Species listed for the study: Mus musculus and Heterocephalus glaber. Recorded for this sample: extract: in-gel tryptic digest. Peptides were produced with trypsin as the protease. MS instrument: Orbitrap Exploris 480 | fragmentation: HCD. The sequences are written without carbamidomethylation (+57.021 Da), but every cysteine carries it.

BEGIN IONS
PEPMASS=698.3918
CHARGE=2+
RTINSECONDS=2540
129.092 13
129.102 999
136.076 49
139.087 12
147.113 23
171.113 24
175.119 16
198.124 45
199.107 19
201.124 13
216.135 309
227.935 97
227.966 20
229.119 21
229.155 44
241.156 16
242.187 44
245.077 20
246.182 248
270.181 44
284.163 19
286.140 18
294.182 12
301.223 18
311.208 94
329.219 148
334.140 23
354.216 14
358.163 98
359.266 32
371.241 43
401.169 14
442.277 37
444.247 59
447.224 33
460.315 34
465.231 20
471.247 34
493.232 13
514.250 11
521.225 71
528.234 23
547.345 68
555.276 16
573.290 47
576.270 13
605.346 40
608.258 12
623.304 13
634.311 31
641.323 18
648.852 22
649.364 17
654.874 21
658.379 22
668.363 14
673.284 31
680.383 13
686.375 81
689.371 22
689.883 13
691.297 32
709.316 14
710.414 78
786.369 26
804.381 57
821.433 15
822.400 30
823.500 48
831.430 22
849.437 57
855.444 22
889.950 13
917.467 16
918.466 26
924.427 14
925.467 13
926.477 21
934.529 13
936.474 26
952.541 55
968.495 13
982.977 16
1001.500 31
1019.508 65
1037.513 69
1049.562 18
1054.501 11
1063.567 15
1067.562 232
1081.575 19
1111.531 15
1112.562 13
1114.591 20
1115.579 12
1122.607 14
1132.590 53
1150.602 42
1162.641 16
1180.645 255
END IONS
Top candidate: SKIDELYSTIKV, 0.99
PTMs: none
Error: +2.4 ppm
Matched intensity: 56%
Backbone bonds with an ion: 10 of 11
Observed mass: 1394.769 Da
Order not shown by the fragments: K11-V12
Fragment ions: 136.08 (immonium Y); 198.12 (b2-H2O); 199.11 (b2-NH3); 201.12 (internal ID-CO); 216.14 (b2); 229.12 (internal ID); 229.16 (y2-NH3); 242.19 (internal KI); 245.08 (internal DE); 246.18 (y2); 301.22 (a3); 311.21 (b3-H2O); 329.22 (b3); 358.16 (internal IDE); 359.27 (y3); 444.25 (b4); 460.32 (y4); 471.25 (internal IDEL); 493.23 (internal ELYS); 521.23 (internal DELY); 547.35 (y5); 555.28 (b5-H2O); 573.29 (b5); 654.87 (y11++); 658.38 (a6); 668.36 (b6-H2O); 686.38 (b6); 689.88 (parent-NH3++); 710.41 (y6); 823.50 (y7); 831.43 (b7-H2O); 849.44 (b7); 918.47 (b8-H2O); 934.53 (y8-H2O); 936.47 (b8); 952.54 (y8); 1019.51 (b9-H2O); 1037.51 (b9); 1049.56 (y9-H2O); 1067.56 (y9); 1122.61 (a10); 1132.59 (b10-H2O); 1150.60 (b10); 1162.64 (y10-H2O); 1180.65 (y10)